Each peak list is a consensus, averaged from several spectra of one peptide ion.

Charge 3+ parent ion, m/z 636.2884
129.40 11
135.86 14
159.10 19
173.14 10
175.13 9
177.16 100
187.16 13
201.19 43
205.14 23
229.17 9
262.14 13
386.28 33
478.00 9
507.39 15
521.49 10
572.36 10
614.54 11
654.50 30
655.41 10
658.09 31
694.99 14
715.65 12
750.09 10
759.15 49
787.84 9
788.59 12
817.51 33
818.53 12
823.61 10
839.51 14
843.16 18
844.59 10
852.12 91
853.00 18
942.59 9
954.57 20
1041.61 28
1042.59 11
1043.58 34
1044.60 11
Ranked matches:
1. GFGESDSWSHYFGFRK (firm)
PTMs: none
Molecular formula: C89H115N23O25
Backbone bonds with an ion: 11 of 15
Stretches of unproven order: G1-F2, G13-K16
Fragment assignments:
129.40 11 ?
135.86 14 ?
159.10 19 immonium W
173.14 10 ?
175.13 9 ?
177.16 100 a2
187.16 13 b2-18
201.19 43 ?
205.14 23 b2
229.17 9 ?
262.14 13 b3
386.28 33 ?
478.00 9 ?
507.39 15 y4
521.49 10 y8^2
572.36 10 ?
614.54 11 y9^2
654.50 30 y5
655.41 10 y5 13C
658.09 31 y10^2
694.99 14 ?
715.65 12 y11^2
750.09 10 y12-18^2
759.15 49 y12^2
787.84 9 ?
788.59 12 ?
817.51 33 y6
818.53 12 y6 13C
823.61 10 y13^2
839.51 14 ?
843.16 18 y14-18^2
844.59 10 ?
852.12 91 y14^2
853.00 18 ?
942.59 9 ?
954.57 20 y7
1041.61 28 y8
1042.59 11 y8 13C
1043.58 34 ?
1044.60 11 ?

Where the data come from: Organism(s): Zea mays. Note that fragmentation was by HCD. Fragment tolerance: 0.5 m/z.